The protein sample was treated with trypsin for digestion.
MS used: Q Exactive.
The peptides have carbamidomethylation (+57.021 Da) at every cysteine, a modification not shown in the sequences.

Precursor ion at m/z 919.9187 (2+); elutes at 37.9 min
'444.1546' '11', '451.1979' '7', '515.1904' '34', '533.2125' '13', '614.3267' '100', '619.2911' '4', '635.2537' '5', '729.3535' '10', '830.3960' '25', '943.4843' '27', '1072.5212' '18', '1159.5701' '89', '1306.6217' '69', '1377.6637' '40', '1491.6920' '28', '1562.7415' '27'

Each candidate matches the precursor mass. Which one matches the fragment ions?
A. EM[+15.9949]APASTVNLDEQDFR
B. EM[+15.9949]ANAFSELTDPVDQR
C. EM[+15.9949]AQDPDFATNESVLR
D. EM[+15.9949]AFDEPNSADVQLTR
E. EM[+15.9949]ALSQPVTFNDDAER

Select B (EM[+15.9949]ANAFSELTDPVDQR). Matched b and y ions stand at 2 for A, 11 for B, 2 for C, 2 for D and 2 for E.

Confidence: 0.99
Annotation: y5 at 614.3267, y6 at 729.3535, y7 at 830.3960, y8 at 943.4843, y9 at 1072.5212, y10 at 1159.5701, y11 at 1306.6217, y12 at 1377.6637, y13 at 1491.6920, y14 at 1562.7415, b5 at 533.2125, b4-H2O at 444.1546, b5-H2O at 515.1904